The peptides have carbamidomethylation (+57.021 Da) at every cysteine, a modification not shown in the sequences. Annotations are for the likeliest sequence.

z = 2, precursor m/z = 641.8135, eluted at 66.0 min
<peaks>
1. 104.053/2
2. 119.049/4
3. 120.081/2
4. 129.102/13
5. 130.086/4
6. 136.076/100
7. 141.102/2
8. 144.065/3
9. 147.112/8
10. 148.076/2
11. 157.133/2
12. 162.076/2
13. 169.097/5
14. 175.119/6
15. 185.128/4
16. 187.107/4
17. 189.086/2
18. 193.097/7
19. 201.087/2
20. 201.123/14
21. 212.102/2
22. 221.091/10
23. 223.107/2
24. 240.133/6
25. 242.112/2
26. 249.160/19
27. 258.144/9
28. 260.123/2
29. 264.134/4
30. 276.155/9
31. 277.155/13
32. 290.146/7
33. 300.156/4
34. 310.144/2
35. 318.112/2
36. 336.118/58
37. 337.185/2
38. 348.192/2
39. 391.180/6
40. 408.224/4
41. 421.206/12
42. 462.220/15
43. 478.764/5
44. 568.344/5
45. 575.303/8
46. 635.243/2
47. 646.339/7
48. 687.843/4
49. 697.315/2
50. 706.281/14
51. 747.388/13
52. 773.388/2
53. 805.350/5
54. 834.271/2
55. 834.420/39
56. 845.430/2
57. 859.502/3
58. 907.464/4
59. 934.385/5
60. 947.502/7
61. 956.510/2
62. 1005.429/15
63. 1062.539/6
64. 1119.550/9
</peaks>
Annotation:
147.112 y1
276.155 y2
391.180 y3
462.220 y4
575.303 y5
646.339 y6
747.388 y7
834.420 y8
947.502 y9
1062.539 y10
1119.550 y11
221.091 b2
336.118 b3
129.102 y1-H2O
130.086 y1-NH3
258.144 y2-H2O
193.097 a2
157.133 internal AI-CO
185.128 internal AI
189.086 internal ST
201.123 internal IS
242.112 internal STA-H2O
260.123 internal STA
300.156 internal IAD
136.076 immonium Y
Best candidate: YGDISTAIADEK, 0.99
Modified residues: none | Cleavages seen: 11 of 11 | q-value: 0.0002 | Neutral mass: 1281.612 Da | Order not shown by the fragments: none

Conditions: For digestion, trypsin was used. Instrument used: Q Exactive HF. Fragmentation used: HCD.